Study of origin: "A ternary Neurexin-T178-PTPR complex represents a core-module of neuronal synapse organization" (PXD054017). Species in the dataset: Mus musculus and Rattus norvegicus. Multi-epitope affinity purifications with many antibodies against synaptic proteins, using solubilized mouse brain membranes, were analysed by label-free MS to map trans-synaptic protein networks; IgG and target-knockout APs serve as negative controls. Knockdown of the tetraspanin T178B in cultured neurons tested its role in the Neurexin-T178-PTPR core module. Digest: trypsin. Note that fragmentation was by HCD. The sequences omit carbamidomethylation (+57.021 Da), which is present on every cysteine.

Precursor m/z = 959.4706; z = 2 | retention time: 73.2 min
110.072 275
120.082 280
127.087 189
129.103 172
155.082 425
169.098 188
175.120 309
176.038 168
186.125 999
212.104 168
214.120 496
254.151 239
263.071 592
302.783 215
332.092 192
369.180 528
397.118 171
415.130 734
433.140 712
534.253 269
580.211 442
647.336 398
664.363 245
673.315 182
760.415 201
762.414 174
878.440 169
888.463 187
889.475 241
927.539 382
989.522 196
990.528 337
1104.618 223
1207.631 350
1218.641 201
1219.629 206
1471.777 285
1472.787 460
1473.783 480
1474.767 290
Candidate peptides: {"(+27.99)-M(+15.99)SSTFIGNSTAIQELFK": "tentative"}
Measured neutral mass: 1916.927 Da
Identified fragments: 433.140 -> b4-H2O; 263.071 -> b2; 580.211 -> b5-H2O; 647.336 -> y5-NH3; 1207.631 -> y11; 120.082 -> imm(F); 664.363 -> y5; 760.415 -> y6-NH3; 332.092 -> b3-H2O; 129.103 -> y1-H2O; 176.038 -> b1